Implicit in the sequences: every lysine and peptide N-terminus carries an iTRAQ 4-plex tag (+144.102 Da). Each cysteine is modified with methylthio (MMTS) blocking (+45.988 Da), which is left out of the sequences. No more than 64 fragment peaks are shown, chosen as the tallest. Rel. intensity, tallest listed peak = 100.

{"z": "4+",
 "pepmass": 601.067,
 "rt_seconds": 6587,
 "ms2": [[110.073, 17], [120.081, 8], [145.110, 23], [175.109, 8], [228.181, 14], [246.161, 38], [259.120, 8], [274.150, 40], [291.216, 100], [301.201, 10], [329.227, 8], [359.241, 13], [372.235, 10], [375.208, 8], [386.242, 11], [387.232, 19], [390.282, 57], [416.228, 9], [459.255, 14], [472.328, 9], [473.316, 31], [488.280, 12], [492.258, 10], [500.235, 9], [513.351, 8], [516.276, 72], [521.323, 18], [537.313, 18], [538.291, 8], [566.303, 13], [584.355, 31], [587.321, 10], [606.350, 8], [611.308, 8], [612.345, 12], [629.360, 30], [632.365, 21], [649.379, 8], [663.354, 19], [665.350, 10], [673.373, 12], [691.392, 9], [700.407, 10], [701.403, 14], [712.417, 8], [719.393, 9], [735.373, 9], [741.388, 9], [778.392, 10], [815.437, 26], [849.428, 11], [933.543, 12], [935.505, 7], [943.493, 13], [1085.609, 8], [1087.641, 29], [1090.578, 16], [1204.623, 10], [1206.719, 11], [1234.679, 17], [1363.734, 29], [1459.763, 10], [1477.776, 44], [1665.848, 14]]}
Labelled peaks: y1+ at 291.22, y2+ at 390.28, y3+ at 521.32, y4+ at 649.38, y14++ at 943.49, b1+ at 274.15, b2+ at 387.23, b3+ at 516.28, b4+ at 629.36, b5+ at 700.41, b6+ at 815.44, b7+ at 1087.64, b8+ at 1234.68, b9+ at 1363.73, b10+ at 1477.78, y4-NH3+ at 632.37, b9-H2O++ at 673.37, b10-H2O+ at 1459.76, a1+ at 246.16, a2+ at 359.24, a3+ at 488.28, int(KFEN) at 663.35, F immonium at 120.08, tag ion at 145.11
Candidate sequences:
1) EIELADKFENM[Oxidation]GAQMVK (0.98)
Modified residues: oxidation on M11; Molecular formula: C96[13C]9H173N24[15N]3O32S2; Share of listed intensity explained: 59%; Cleavages seen: 14 of 16; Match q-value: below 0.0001; Precursor neutral mass: 2400.239 Da; Order not fixed by the main ion series: M11-A13

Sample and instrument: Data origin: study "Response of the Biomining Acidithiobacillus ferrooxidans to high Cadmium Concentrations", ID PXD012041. Sample species: Acidithiobacillus ferrooxidans ATCC 53993. Recorded for this sample: strain: ATCC 53993; material: cells; itraq mix: control (114), adapted to 100 mM CdSO4 (115), 60 min shock in 75 mM CdSO4 (116). Enzyme: trypsin. The mass spectrometer was TripleTOF 5600.